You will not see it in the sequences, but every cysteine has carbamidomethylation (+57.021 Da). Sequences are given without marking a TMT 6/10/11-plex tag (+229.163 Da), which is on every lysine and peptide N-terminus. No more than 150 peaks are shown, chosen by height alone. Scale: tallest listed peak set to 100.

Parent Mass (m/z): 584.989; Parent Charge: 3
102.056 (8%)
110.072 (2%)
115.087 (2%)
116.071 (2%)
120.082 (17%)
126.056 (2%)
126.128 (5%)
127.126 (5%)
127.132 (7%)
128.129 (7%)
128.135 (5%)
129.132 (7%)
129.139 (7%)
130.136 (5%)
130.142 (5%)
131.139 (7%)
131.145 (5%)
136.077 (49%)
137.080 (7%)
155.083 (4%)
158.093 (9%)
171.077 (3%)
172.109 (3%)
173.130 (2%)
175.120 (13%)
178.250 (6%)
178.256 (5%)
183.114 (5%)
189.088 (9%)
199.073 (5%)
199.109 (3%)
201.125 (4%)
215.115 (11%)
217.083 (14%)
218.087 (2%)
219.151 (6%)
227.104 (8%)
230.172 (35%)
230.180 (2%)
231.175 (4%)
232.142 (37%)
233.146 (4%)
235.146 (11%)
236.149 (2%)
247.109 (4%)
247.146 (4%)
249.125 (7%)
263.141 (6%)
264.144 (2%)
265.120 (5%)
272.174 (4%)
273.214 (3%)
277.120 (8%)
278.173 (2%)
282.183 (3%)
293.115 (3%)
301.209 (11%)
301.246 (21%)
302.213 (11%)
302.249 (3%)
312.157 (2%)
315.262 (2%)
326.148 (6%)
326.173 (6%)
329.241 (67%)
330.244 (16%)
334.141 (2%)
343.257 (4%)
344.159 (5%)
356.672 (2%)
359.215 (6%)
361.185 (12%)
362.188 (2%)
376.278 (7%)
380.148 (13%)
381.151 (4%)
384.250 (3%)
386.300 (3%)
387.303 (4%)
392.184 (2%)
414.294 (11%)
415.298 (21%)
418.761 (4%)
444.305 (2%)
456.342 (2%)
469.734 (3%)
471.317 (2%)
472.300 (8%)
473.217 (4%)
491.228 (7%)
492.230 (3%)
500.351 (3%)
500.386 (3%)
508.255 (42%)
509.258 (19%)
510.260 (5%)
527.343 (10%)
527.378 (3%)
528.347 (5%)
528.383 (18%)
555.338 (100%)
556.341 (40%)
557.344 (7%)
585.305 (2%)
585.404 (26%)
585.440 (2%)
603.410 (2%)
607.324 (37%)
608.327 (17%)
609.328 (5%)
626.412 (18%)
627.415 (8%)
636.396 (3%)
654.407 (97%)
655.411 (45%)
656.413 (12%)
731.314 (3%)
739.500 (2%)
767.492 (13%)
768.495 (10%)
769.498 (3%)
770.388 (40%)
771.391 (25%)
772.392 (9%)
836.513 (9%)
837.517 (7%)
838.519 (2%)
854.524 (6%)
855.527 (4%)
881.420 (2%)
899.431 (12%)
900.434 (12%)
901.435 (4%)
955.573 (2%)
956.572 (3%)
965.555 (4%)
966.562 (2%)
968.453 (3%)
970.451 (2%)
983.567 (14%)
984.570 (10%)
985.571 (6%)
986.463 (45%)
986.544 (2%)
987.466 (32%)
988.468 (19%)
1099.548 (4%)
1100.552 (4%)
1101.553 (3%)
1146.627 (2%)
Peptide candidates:
1. VPEVISEYVFEGR: 99%
Modifications: only the fixed ones | Molecular formula: C78[13C]4H126N17[15N]O24 | Matched intensity: 85% | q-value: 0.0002 | Residues the ladder does not order: P2-E3
Fragment assignments: E immonium at 102.056; F immonium at 120.082; reporter ion at 126.128; reporter ion at 127.126; reporter ion at 127.132; reporter ion at 128.129; reporter ion at 128.135; reporter ion at 129.132; reporter ion at 129.139; reporter ion at 130.136; reporter ion at 130.142; reporter ion at 131.139; reporter ion at 131.145; Y immonium at 136.077; Y immonium M+1 at 137.080; y1-NH3 at 158.093; int(IS-CO) at 173.130; y1 at 175.120; int(IS-H2O) at 183.114; int(SE-CO) at 189.088; int(SE-H2O) at 199.073; int(PE-CO) at 199.109; int(IS) at 201.125; y2-NH3 at 215.115; int(SE) at 217.083; int(SE) M+1 at 218.087; int(VF-CO) at 219.151; int(PE) at 227.104; intact tag at 230.172; intact tag M+1 at 231.175; y2 at 232.142; y2 M+1 at 233.146; int(YV-CO) at 235.146; int(YV-CO) M+1 at 236.149; int(VF) at 247.146; int(FE-CO) at 249.125; int(YV) at 263.141; int(YV) M+1 at 264.144; int(EY-CO) at 265.120; int(FE) at 277.120; int(EY) at 293.115; a1 at 301.246; a1 M+1 at 302.249; int(PEV) at 326.173; b1 at 329.241; b1 M+1 at 330.244; int(FEG) at 334.141; y3-NH3 at 344.159; y3 at 361.185; y3 M+1 at 362.188; int(SEY) at 380.148; int(SEY) M+1 at 381.151; int(EYV) at 392.184; y4-NH3 at 491.228; y4-NH3 M+1 at 492.230; y4 at 508.255; y4 M+1 at 509.258; y4 M+2 at 510.260; a3 at 527.343; a3 M+1 at 528.347; b3 at 555.338; b3 M+1 at 556.341; b3 M+2 at 557.344; y5 at 607.324; y5 M+1 at 608.327; y5 M+2 at 609.328; a4 at 626.412; a4 M+1 at 627.415; b4-H2O at 636.396; b4 at 654.407; b4 M+1 at 655.411; b4 M+2 at 656.413; a5 at 739.500; b5 at 767.492; b5 M+1 at 768.495; b5 M+2 at 769.498; y6 at 770.388; y6 M+1 at 771.391; y6 M+2 at 772.392; b6-H2O at 836.513; b6-H2O M+1 at 837.517; b6-H2O M+2 at 838.519; b6 at 854.524; b6 M+1 at 855.527; y7-H2O at 881.420; y7 at 899.431; y7 M+1 at 900.434; y7 M+2 at 901.435; a7 at 955.573; a7 M+1 at 956.572; b7-H2O at 965.555; b7-H2O M+1 at 966.562; y8-H2O at 968.453; b7 at 983.567; b7 M+1 at 984.570; b7 M+2 at 985.571; y8 at 986.463; y8 M+1 at 987.466; y8 M+2 at 988.468; y9 at 1099.548; y9 M+1 at 1100.552; y9 M+2 at 1101.553; b8 at 1146.627

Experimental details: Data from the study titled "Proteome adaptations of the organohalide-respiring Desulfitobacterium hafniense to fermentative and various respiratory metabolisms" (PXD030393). The biological source of the sample is Desulfitobacterium hafniense DCB-2. Digestion was done with trypsin. Instrument: Orbitrap Fusion Lumos, HCD.